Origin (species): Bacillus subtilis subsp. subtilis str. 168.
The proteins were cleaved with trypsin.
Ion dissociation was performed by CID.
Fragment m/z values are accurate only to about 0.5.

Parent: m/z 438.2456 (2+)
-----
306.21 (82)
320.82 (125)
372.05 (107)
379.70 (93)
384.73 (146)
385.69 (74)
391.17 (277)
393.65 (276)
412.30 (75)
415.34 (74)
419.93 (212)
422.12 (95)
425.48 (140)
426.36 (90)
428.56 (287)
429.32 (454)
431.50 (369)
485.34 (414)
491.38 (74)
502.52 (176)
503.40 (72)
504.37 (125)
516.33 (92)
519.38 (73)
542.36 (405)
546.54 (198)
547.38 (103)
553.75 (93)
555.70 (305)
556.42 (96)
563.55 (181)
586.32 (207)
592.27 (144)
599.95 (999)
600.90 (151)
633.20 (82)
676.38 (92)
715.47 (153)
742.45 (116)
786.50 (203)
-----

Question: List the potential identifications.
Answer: AKTALTEAA
Reliability: confident

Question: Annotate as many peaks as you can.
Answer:
ion	m/z
y(4)	391.17
y(5)	504.37
y(7)	676.38
b(5)	485.34
b(6)	586.32
b(7)	715.47
b(8)	786.50
parent-18^2+	429.32

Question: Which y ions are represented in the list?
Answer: y4, y5 and y7.

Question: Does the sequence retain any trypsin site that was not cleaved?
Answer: 1 left uncut: after K2.